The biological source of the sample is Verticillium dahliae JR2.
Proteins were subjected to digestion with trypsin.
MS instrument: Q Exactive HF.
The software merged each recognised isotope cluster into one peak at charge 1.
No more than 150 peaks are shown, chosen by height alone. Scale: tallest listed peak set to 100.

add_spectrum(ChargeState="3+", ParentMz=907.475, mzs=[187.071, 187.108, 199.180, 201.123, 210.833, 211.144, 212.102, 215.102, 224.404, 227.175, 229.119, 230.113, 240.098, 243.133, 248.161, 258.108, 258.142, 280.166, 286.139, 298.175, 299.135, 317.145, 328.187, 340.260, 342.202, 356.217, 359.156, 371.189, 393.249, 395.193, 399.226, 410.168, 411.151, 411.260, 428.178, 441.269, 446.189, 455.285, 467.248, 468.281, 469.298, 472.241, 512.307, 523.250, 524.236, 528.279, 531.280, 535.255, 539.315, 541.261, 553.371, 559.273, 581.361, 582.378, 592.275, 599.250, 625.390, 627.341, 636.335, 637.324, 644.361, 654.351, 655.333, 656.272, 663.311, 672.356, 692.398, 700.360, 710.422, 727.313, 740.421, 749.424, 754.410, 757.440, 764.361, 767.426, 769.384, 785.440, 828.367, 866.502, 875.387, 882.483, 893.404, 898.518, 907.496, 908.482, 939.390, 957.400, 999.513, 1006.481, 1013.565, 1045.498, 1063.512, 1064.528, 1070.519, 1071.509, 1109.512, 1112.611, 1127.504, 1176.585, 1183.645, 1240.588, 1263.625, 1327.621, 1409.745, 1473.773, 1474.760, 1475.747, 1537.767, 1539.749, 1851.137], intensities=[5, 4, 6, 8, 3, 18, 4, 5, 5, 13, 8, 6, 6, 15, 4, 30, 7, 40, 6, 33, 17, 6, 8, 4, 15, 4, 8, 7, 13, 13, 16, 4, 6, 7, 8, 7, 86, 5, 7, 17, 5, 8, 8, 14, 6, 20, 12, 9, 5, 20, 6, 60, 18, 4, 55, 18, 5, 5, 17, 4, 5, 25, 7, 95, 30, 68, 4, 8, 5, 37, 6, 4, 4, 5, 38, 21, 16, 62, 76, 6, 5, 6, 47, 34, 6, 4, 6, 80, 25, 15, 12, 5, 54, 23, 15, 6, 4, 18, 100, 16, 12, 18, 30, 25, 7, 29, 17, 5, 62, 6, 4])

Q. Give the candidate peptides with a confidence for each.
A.
* STQEILLLDVAPLSLGIETAGGM(ox)M(ox)TK (99%)

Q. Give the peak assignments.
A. 1127.504 y11, 656.272 y6, 446.189 b4, 957.400 y9, 828.367 y8, 672.356 b6, 1537.767 y15, 785.440 b7, 559.273 b5, 592.275 y6-CH4SO, 1063.512 y11-CH4SO, 893.404 y9-CH4SO, 280.166 int PLS-H2O, 764.361 y8-CH4SO, 727.313 y7, 898.518 b8, 298.175 int PLS, 663.311 y7-CH4SO, 258.108 int QE, 1263.625 y13-CH4SO, 1327.621 y13, 654.351 b6-H2O, 767.426 b7-H2O, 541.261 b5-H2O, 211.144 int PL, 1112.611 b10, 599.250 y5, 581.361 int PLSLGI, 1240.588 y12, 299.135 b3-H2O, 468.281 int PLSLG, 769.384 y15^2, 399.226 int LDVA, 1176.585 y12-CH4SO, 1006.481 y10-CH4SO, 243.133 int EI, 342.202 int LLD, 227.175 int IL, 395.193 y3, 1183.645 b11, 531.280 a5, 1013.565 b9, 535.255 y5-CH4SO, 201.123 int LS, 328.187 int LDV, 359.156 int TQE, 472.241 int TQEI, 229.119 int LD, 428.178 b4-H2O, 441.269 int LLDV, 258.142 int SLG, 371.189 int QEI, 411.260 int PLSL, 655.333 b6-NH3, 199.180 int IL-CO, 286.139 int DVA, 939.390 y9-H2O, 317.145 b3, 230.113 int TQ, 240.098 int QE-H2O, 644.361 a6, 455.285 int LLLD, 757.440 a7, 469.298 int EILL, 215.102 int DV, 1109.512 y11-H2O, 356.217 int EIL, 187.108 int DV-CO, 340.260 int ILL, 212.102 int TQ-H2O, 248.161 y2

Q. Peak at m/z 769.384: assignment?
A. The ion observed at m/z 769.384 is y15^2. It represents the last 15 residues (PLSLGIETAGGMMTK), charge 2+.

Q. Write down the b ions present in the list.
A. b3, b4, b5, b6, b7, b8, b9, b10 and b11.

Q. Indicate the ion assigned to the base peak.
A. Identity of m/z 1127.504: y11 - the last 11 residues (GIETAGGMMTK), charge 1+.

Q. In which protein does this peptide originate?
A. Hsp70-like protein (BJF96_g302, A0A2J8E5I6), residues 389 to 414.